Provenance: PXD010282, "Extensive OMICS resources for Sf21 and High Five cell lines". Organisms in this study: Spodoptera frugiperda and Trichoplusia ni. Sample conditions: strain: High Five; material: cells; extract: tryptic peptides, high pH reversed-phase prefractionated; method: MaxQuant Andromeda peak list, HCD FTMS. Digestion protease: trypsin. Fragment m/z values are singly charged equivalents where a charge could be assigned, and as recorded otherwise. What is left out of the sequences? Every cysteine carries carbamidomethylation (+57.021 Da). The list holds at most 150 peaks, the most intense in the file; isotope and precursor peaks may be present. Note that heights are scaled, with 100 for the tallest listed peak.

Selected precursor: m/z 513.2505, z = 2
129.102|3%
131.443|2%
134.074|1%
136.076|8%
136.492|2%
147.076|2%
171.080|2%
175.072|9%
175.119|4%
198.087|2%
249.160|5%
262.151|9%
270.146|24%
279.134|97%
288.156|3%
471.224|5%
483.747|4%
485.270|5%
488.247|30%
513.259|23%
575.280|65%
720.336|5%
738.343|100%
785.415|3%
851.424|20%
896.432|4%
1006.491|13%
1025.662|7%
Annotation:
175.119  y1 +R
262.151  y2 +S
488.247  y4 +PE
575.280  y5 +S
738.343  y6 +Y
851.424  y7 +I
175.072  b2 +SS
288.156  b3 +I
471.224  y4-NH3
279.134  y5-H2O++
720.336  y6-H2O
270.146  b3-H2O
147.076  a2
136.076  imm Y
Top candidate: SSIYSPESR [very high]
PTMs: none
Precursor error: +3.8 ppm
Matched intensity: 83%
Bond coverage: 6 of 8
Neutral mass: 1024.486 Da
Order taken from the database: P6-E7